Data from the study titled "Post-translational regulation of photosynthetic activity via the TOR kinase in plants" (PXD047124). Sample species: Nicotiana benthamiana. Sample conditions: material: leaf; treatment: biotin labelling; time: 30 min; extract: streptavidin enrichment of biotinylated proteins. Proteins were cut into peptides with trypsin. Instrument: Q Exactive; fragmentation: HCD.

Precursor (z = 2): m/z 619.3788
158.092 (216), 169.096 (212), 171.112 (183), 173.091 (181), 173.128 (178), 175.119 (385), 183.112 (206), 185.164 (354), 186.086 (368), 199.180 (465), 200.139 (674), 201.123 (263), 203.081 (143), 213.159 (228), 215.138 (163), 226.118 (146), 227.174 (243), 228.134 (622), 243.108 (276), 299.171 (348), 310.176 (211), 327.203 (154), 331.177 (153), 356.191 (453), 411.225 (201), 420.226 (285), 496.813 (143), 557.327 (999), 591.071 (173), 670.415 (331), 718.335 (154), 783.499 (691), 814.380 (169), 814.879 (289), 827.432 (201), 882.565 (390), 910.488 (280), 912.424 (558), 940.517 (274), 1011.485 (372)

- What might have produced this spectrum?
  LNQVLLPALEK, 0.99

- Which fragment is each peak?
  * 557.327 = y5
* 670.415 = y6
* 783.499 = y7
* 882.565 = y8
* 228.134 = b2
* 356.191 = b3
* 327.203 = y6-NH3++
* 496.813 = y9-H2O++
* 200.139 = a2
* 411.225 = int PALE

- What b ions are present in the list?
  b2 and b3.

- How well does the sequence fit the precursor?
  The error is -0.9 ppm relative to the theoretical m/z of 619.3794.

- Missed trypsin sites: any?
  No missed sites.

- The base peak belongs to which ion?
  m/z 557.327 is y5: the last 5 residues (PALEK), charge 1+.